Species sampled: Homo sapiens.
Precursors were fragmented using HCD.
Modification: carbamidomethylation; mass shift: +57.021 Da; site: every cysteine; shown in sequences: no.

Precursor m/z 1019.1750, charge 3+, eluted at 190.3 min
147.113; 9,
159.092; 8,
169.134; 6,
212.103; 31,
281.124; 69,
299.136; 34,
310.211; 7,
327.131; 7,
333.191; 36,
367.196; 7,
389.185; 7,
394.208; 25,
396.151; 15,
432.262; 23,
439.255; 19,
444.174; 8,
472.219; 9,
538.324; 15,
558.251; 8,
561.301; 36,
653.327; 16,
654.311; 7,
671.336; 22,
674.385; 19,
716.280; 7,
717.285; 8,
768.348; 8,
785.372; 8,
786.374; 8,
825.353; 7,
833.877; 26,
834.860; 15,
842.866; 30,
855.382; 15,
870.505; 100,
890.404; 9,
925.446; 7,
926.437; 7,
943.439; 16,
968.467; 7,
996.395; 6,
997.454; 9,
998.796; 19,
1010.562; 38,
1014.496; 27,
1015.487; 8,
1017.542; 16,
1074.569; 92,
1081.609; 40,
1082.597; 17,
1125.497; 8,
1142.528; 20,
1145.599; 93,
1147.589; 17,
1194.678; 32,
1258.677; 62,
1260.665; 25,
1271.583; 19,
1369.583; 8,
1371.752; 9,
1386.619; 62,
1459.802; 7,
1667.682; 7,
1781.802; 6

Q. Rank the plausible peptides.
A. IGANDTVNSAAQEDPNSIIAGM[Oxidation]PVLEVWK 99%

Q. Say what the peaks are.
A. 147.113 y1; 159.092 immonium W; 212.103 int. PN; 281.124 int. PNS-18; 299.136 int. PNS; 310.211 int. PVL; 327.131 int. DPN; 333.191 y2; 389.185 int. IAGM[Oxidation]; 432.262 y3; 439.255 int. PVLE; 444.174 int. AQED; 538.324 int. PVLEV; 561.301 y4; 653.327 b7-18; 654.311 b7-17; 671.336 b7; 674.385 y5; 768.348 b8-17; 785.372 b8; 786.374 b8 isotope; 855.382 b9-17; 870.505 y7; 925.446 b10-18; 926.437 b10-17; 943.439 b10; 997.454 b11-17; 1010.562 y9-64; 1014.496 b11; 1017.542 y8; 1074.569 y9; 1125.497 b12-17; 1142.528 b12; 1145.599 y10; 1194.678 y11-64; 1258.677 y11; 1271.583 b13; 1369.583 b14-17; 1371.752 y12; 1386.619 b14; 1667.682 b17-17